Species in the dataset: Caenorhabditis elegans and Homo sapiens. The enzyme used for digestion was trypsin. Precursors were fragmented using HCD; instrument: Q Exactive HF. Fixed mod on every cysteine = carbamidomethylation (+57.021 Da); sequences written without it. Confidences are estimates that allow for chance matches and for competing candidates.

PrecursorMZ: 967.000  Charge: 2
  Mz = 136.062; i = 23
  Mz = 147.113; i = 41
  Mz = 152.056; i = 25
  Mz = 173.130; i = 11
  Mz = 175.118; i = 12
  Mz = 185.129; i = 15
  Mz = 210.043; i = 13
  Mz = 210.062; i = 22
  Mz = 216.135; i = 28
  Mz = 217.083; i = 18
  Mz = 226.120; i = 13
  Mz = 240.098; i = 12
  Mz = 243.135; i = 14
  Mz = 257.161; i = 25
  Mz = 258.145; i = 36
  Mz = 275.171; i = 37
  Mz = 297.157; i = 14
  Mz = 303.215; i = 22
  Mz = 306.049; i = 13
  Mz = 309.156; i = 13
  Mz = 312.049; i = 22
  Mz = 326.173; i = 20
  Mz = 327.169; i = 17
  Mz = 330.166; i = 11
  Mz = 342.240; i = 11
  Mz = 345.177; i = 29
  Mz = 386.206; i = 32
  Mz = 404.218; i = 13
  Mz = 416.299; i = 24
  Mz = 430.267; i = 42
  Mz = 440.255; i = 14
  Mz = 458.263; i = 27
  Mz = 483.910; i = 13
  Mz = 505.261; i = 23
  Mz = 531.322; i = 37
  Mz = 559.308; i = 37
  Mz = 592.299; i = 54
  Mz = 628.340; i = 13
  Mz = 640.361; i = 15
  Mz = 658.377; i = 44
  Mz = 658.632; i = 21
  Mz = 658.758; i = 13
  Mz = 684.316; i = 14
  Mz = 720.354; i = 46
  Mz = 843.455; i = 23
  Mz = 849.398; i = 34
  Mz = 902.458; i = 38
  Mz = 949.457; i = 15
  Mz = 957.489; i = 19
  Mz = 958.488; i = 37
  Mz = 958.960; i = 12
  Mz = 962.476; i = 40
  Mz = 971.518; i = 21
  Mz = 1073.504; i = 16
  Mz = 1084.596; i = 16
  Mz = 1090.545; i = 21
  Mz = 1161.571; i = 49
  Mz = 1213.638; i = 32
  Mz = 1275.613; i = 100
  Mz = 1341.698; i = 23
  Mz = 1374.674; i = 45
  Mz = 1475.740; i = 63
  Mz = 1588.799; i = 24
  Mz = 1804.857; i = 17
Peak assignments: 147.113 is y1, 275.171 is y2, 404.218 is y3, 505.261 is y4, 592.299 is y5, 720.354 is y6, 849.398 is y7, 962.476 is y8, 1090.545 is y9, 1161.571 is y10, 1275.613 is y11, 1374.674 is y12, 1475.740 is y13, 1588.799 is y14, 216.135 is b2, 345.177 is b3, 458.263 is b4, 559.308 is b5, 658.377 is b6, 843.455 is b8, 971.518 is b9, 1084.596 is b10, 1213.638 is b11, 1341.698 is b12, 257.161 is y2-H2O, 258.145 is y2-NH3, 386.206 is y3-H2O, 1073.504 is y9-NH3, 327.169 is b3-H2O, 440.255 is b4-H2O, 640.361 is b6-H2O, 430.267 is a4, 958.488 is parent-NH3++, 217.083 is int SE, 243.135 is int EI, 330.166 is int SEI
Interpretation: KSEITVNAQLEQSTEQK
Confidence: 0.99
Mods: none
Elemental formula: C80H137N23O32
Calculated monoisotopic mass: 1931.9800 Da
Matched intensity: 70%
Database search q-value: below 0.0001
Protein: Vitellogenin-5 (vit-5, P06125)
Residues: 1164-1180
Protein's organism: Caenorhabditis elegans
Residues whose order the peaks leave open: K1-S2